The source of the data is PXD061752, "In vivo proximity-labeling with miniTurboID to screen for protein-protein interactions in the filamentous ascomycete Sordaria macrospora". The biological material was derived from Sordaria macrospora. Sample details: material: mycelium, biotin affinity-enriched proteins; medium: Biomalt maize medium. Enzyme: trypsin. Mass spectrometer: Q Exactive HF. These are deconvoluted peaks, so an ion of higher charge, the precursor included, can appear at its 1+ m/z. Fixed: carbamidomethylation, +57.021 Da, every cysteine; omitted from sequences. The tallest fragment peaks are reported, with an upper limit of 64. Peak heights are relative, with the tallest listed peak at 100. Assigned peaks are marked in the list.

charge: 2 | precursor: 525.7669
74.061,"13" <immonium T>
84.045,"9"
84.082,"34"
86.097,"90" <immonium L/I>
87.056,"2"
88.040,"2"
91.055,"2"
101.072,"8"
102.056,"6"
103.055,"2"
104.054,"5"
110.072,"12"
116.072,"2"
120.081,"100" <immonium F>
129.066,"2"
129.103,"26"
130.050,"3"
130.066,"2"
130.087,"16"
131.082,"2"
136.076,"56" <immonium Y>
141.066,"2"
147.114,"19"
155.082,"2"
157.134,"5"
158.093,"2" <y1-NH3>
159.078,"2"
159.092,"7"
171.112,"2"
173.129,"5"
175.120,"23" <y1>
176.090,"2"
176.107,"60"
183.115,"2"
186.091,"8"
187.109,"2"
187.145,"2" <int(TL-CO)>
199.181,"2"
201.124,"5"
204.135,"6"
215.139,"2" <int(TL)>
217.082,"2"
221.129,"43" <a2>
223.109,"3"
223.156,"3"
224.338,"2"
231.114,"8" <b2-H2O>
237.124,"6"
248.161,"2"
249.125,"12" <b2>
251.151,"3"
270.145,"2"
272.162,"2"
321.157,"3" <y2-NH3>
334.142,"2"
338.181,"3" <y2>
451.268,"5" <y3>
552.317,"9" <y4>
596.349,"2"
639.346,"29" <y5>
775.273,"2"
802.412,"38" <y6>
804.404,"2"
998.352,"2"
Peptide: FTYSTLYR (very high)
Molecular formula: C50H71N11O14 | Share of listed intensity explained: 59% | Cleavages seen: 6 of 7 | Protein: Carboxylesterase type B domain-containing protein (SMACR_06703, A0A8S8ZV89) | Protein positions: 211-218 | Taxon: Sordaria macrospora | Order taken from the database: F1-T2